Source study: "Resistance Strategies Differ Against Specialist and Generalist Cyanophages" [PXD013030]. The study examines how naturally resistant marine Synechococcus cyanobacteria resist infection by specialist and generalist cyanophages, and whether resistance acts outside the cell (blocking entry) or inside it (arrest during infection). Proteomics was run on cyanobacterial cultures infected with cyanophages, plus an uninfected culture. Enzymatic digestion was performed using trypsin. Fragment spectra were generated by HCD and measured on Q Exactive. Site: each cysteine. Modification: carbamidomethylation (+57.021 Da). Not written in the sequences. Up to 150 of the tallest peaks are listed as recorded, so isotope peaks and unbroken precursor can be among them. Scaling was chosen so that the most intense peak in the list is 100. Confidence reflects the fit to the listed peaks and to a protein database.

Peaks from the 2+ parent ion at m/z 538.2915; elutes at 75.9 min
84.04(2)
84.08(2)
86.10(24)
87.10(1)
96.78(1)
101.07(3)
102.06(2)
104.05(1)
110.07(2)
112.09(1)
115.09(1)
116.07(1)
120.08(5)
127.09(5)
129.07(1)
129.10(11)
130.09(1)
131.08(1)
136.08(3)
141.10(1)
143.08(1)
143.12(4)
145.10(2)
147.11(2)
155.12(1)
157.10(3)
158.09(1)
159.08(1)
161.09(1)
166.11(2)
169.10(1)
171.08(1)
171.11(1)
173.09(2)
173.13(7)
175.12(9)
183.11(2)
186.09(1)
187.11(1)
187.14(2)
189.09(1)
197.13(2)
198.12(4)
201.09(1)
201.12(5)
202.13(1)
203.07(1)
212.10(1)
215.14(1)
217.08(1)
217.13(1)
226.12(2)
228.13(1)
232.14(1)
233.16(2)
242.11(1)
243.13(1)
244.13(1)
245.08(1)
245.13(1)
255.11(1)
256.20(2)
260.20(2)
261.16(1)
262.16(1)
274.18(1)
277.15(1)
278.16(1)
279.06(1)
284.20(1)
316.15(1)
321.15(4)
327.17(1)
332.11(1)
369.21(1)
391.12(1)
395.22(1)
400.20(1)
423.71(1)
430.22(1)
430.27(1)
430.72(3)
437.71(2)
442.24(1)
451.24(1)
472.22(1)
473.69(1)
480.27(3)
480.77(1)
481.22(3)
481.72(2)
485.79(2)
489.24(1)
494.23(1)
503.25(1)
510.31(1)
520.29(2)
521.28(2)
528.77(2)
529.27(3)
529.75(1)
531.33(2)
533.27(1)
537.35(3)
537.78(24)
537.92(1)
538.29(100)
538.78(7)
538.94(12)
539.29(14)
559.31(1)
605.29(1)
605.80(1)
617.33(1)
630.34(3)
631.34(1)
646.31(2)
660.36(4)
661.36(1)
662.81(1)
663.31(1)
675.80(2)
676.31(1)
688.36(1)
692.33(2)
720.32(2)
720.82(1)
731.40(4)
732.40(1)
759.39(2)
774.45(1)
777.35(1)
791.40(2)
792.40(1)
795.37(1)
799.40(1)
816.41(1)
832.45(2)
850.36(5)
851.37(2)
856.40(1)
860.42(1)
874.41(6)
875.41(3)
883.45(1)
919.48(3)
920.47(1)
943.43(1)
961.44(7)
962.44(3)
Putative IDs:
1) GVSTAETGVVR | 0.99
Molecular formula: C44H78N14O17; Calculated mass: 1074.5669 Da; Mass error: +1.4 ppm; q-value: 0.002; Precursor neutral mass: 1074.568 Da
Fragment annotation: y(1) = 175.12, y(2) = 274.18, y(4) = 430.27, y(5) = 531.33, y(6) = 660.36, y(7) = 731.40, y(8) = 832.45, y(9) = 919.48, b(2) = 157.10, b(3) = 244.13, y(1)-NH3 = 158.09, y(9)-H2O 2+ = 451.24, b(3)-H2O = 226.12, b(4)-H2O = 327.17, b(10)-H2O = 883.45, a(2) = 129.10, immonium E-H2O = 84.04, immonium E = 102.06, immonium R-NH3 = 112.09, y(7) isotope = 732.40, y(9) isotope = 920.47